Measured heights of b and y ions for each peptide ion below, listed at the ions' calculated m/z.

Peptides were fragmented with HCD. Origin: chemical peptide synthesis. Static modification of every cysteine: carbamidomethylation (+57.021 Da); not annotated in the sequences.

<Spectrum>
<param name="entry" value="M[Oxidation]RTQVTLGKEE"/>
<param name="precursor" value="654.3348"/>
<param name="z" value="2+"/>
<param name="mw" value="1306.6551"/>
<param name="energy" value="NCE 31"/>
<mzs>277.103 367.187 405.198 423.729 462.219 516.287 533.250 575.304 580.808 632.318 676.351 733.366 846.450 903.472 1004.526 1031.567</mzs>
<intensities>11 8 26 3 33 8 6 12 100 39 15 36 76 60 4 18</intensities>
<ion>"y2" "b6++" "y3" "b7++" "y4" "b9++" "b4" "y5" "b10++" "b5" "y6" "b6" "b7" "b8" "y9" "b9"</ion>
</Spectrum>

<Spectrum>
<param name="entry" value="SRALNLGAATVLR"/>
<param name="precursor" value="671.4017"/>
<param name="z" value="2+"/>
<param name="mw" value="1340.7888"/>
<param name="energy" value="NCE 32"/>
<mzs>175.119 244.140 288.203 315.178 356.709 387.271 392.227 427.746 428.262 478.270 488.319 542.305 559.356 627.886 630.393 655.389 687.415 712.410 783.447 800.499 854.484 914.542 955.532 1027.626 1054.600 1098.663 1167.684</mzs>
<intensities>100 25 7 5 2 5 10 7 7 13 5 9 10 7 12 7 77 8 15 32 17 41 25 26 33 48 38</intensities>
<ion>"y1" "b2" "y2" "b3" "b7++" "y3" "b8++" "b9++" "b4" "b10++" "y4" "b5" "y5" "y12++" "y6" "b6" "y7" "b7" "b8" "y8" "b9" "y9" "b10" "y10" "b11" "y11" "b12"</ion>
</Spectrum>

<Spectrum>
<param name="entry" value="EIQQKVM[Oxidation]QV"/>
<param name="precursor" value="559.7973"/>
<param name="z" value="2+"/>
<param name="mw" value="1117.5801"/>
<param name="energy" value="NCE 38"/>
<mzs>118.086 243.134 246.145 371.193 393.180 492.249 620.344 726.414 748.402 873.450 876.461</mzs>
<intensities>48 41 72 33 86 24 100 31 45 14 26</intensities>
<ion>"y1" "b2" "y2" "b3" "y3" "y4" "y5" "b6" "y6" "b7" "y7"</ion>
</Spectrum>

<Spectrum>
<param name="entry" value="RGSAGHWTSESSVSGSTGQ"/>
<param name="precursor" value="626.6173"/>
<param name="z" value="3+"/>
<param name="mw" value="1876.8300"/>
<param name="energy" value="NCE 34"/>
<mzs>147.076 204.098 283.643 305.146 376.683 427.207 429.220 470.723 535.244 566.279 578.760 622.276 715.326 743.837 752.359 853.406 1069.481</mzs>
<intensities>100 39 7 10 10 21 7 7 27 35 24 31 10 8 20 12 7</intensities>
<ion>"y1" "y2" "b6++" "y3" "b7++" "b8++" "b5" "b9++" "b10++" "b6" "b11++" "b12++" "b14++" "b15++" "b7" "b8" "b10"</ion>
</Spectrum>

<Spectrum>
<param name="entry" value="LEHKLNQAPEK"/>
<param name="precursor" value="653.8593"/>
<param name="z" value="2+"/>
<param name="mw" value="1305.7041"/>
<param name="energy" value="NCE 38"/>
<mzs>147.113 243.134 276.155 373.208 380.193 444.245 464.267 508.288 532.796 572.304 597.317 621.372 686.347 735.415 799.431 863.473 927.526 934.510 1064.585</mzs>
<intensities>24 6 15 100 31 17 6 13 35 5 2 10 19 2 45 5 31 10 8</intensities>
<ion>"y1" "b2" "y2" "y3" "b3" "y4" "y8++" "b4" "y9++" "y5" "y10++" "b5" "y6" "b6" "y7" "b7" "y8" "b8" "y9"</ion>
</Spectrum>

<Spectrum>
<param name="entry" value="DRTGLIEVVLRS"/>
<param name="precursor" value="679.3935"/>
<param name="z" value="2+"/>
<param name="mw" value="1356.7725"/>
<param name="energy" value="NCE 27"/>
<mzs>106.050 272.135 373.183 442.745 492.280 573.372 621.880 626.872 656.373 702.414 785.415 815.499 884.484 983.552 985.604 1086.652</mzs>
<intensities>1 4 2 3 2 7 100 19 1 4 5 4 2 3 3 4</intensities>
<ion>"y1" "b2" "b3" "b8++" "b9++" "y5" "y11++" "b11++" "b6" "y6" "b7" "y7" "b8" "b9" "y9" "y10"</ion>
</Spectrum>

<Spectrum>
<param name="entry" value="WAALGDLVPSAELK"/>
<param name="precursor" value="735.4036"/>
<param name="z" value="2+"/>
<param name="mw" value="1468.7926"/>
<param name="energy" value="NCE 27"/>
<mzs>147.113 258.124 260.197 329.161 389.239 442.245 460.277 499.266 547.309 571.327 606.845 614.293 644.361 727.377 743.430 826.446 856.514 971.541 1028.562 1141.646 1212.683 1283.721</mzs>
<intensities>3 60 6 94 3 13 2 4 2 1 3 8 100 14 27 9 16 15 77 29 33 8</intensities>
<ion>"y1" "b2" "y2" "b3" "y3" "b4" "y4" "b5" "y5" "y11++" "y12++" "b6" "y6" "b7" "y7" "b8" "y8" "y9" "y10" "y11" "y12" "y13"</ion>
</Spectrum>

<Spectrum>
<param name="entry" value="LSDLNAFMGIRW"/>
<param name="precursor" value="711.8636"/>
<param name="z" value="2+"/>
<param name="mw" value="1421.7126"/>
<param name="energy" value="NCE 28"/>
<mzs>201.123 205.097 316.150 361.198 429.234 474.282 497.750 531.304 543.277 554.292 609.819 614.314 662.344 761.383 809.413 880.450 892.423 949.445 994.493 1062.529 1107.577 1218.630 1222.604 1309.636</mzs>
<intensities>29 8 86 45 13 7 1 64 11 2 7 14 71 5 100 71 2 2 96 2 18 4 26 17</intensities>
<ion>"b2" "y1" "b3" "y2" "b4" "y3" "y8++" "y4" "b5" "y9++" "b11++" "b6" "y5" "b7" "y6" "y7" "b8" "b9" "y8" "b10" "y9" "b11" "y10" "y11"</ion>
</Spectrum>

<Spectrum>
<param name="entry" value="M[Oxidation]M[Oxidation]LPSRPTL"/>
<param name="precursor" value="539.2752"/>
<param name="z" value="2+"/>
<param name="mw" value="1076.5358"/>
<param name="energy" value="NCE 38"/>
<mzs>132.102 233.150 295.078 330.202 335.698 408.162 486.303 573.336 670.388 783.472 930.508</mzs>
<intensities>2 4 26 6 5 3 2 7 100 26 1</intensities>
<ion>"y1" "y2" "b2" "y3" "y6++" "b3" "y4" "y5" "y6" "y7" "y8"</ion>
</Spectrum>

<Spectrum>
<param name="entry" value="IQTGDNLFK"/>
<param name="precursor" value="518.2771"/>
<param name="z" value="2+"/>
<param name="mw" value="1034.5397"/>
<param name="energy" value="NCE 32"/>
<mzs>147.113 242.150 294.181 343.198 407.265 461.735 521.308 636.335 693.357 794.404 922.463</mzs>
<intensities>14 30 18 2 5 1 13 4 21 100 9</intensities>
<ion>"y1" "b2" "y2" "b3" "y3" "y8++" "y4" "y5" "y6" "y7" "y8"</ion>
</Spectrum>

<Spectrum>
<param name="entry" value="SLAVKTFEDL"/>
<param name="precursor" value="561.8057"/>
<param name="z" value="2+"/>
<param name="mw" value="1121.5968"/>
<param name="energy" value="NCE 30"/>
<mzs>132.102 201.123 247.129 272.160 371.229 624.288 752.383 851.451 876.483 922.488 991.509</mzs>
<intensities>53 95 32 44 13 8 36 24 19 100 18</intensities>
<ion>"y1" "b2" "y2" "b3" "b4" "y5" "y6" "y7" "b8" "y8" "b9"</ion>
</Spectrum>

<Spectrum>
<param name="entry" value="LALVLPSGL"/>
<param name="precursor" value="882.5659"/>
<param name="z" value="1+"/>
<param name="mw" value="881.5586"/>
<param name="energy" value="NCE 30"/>
<mzs>185.128 189.123 276.155 298.213 373.208 397.281 486.292 510.365</mzs>
<intensities>10 2 8 61 100 70 28 8</intensities>
<ion>"b2" "y2" "y3" "b3" "y4" "b4" "y5" "b5"</ion>
</Spectrum>